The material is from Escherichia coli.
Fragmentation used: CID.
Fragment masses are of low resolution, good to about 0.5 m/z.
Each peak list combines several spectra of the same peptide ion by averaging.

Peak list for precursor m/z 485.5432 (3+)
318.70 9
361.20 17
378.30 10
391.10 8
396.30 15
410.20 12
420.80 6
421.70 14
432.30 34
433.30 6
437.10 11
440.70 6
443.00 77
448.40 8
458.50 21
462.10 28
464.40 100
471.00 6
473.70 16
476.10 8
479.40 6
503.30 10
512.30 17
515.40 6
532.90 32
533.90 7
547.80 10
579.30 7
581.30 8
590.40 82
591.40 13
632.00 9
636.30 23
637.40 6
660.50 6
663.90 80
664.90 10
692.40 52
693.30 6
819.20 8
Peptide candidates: {"AGM(+15.99)DSHGFGM(+15.99)ASVR": "99%"}
Intensity explained: 66% | Bonds covered: 9 of 13 | Protein: 2-amino-3-ketobutyrate coenzyme A ligase (kbl, P0AB77) | Position in protein: 67-80 | Organism: Escherichia coli
Annotation:
mz,ion
318.70,y6++
361.20,y3+
391.10,b4+
410.20,b8++
420.80,y8++
432.30,y4+
433.30,y4+ iso1
443.00,y12+++
462.10,y13+++
503.30,b10-H2O++
512.30,b10++
532.90,y10++
547.80,b11++
579.30,y5+
590.40,y11++
632.00,b13-H2O++
636.30,y6+
637.40,y6+ iso1
663.90,y12++
692.40,y13++
819.20,b8+